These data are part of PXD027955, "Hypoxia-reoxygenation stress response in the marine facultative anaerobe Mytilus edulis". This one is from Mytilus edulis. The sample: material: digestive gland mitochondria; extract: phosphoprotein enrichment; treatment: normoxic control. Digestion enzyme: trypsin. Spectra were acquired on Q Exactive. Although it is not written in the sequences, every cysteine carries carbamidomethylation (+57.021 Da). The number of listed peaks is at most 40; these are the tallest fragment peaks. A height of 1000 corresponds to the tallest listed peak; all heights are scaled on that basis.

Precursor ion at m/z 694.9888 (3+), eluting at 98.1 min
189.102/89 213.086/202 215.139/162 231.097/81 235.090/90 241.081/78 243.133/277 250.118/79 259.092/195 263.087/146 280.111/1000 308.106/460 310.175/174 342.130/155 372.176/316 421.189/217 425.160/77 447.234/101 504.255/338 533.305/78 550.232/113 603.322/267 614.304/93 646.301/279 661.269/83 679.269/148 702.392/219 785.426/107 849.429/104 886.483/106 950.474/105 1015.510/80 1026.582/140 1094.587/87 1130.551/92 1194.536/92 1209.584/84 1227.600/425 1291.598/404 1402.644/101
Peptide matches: {"CFIEEIPDETM[+15.9949]VVGHYK": "very strong"}
Modifications: oxidation on M11
Chemical formula: C92H139N21O30S2
Mass error: +0.4 ppm
Matched intensity: 84%
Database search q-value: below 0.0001
Source protein: TMED4_9_11 (MEDL_44841, A0A8S3TF10)
Position in protein: 31-47
Species: Mytilus edulis
Peak labels: 280.111 -> a2 | 308.106 -> b2 | 1227.600 -> y11-CH4SO | 1291.598 -> y11 | 504.255 -> y4 | 372.176 -> int IEE | 646.301 -> y11^2+ | 243.133 -> int IE | 603.322 -> y5 | 702.392 -> y6 | 421.189 -> b3 | 213.086 -> int PD | 259.092 -> int EE | 310.175 -> y2 | 215.139 -> int IE-CO | 342.130 -> int PDE | 679.269 -> b5 | 550.232 -> b4 | 785.426 -> y7-CH4SO | 950.474 -> y8 | 849.429 -> y7 | 447.234 -> y3 | 614.304 -> y11-CH4SO^2+ | 1194.536 -> y10 | 1130.551 -> y10-CH4SO | 661.269 -> b5-H2O | 231.097 -> int ET | 241.081 -> int EE-H2O